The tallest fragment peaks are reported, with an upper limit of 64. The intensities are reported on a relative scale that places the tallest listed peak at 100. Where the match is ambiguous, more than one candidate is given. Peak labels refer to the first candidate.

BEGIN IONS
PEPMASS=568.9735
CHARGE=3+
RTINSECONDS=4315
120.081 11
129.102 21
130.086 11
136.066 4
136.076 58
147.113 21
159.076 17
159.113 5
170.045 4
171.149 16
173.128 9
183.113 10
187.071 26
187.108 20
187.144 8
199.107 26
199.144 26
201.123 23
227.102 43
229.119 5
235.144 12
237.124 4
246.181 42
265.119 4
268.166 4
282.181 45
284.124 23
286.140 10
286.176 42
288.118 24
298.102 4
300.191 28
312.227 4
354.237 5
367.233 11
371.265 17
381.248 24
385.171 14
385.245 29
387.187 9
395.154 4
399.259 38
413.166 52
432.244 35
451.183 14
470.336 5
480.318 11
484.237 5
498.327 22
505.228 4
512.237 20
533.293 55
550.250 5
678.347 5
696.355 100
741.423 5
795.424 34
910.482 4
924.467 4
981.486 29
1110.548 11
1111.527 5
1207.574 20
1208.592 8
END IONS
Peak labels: y1-H2O 129.10 | y1-NH3 130.09 | Y immonium 136.08 | y1 147.11 | internal-TG 159.08 | internal-SV-CO 159.11 | internal-VV-CO 171.15 | a2 173.13 | b2-H2O 183.11 | internal-EG 187.07 | internal-SV 187.11 | internal-PE-CO 199.11 | internal-VV 199.14 | b2 201.12 | internal-PE 227.10 | internal-EV 229.12 | internal-YT-CO 237.12 | y2 246.18 | internal-YT 265.12 | internal-SVV-H2O 268.17 | b3-H2O 282.18 | internal-PEG 284.12 | internal-GEV 286.14 | internal-SVV 286.18 | internal-TGE 288.12 | b3 300.19 | a4 371.27 | b4-H2O 381.25 | internal-SVVV 385.25 | internal-TGEV 387.19 | b4 399.26 | internal-PEGE 413.17 | y4 432.24 | internal-YTGE 451.18 | a5 470.34 | b5-H2O 480.32 | b5 498.33 | internal-PEGEV 512.24 | y5 533.29 | y6-H2O 678.35 | y6 696.36 | y7 795.42 | b9 910.48 | y8 924.47 | y9 981.49 | y11 1207.57
Leading candidate: ISVVVPEGEVYTGEVK
Probability: 99%
PTMs: none; Formula: C77H125N17O26; Monoisotopic mass: 1703.8982 Da; Precursor error: +0.3 ppm; Intensity explained: 90%; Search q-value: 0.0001; Protein match: ATP synthase epsilon chain (atpC, P56084); Observed mass: 1703.899 Da; Order not shown by the fragments: I1-S2, P6-E7, G13-E14

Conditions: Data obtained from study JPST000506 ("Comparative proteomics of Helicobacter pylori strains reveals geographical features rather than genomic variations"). The enzyme used for digestion was trypsin.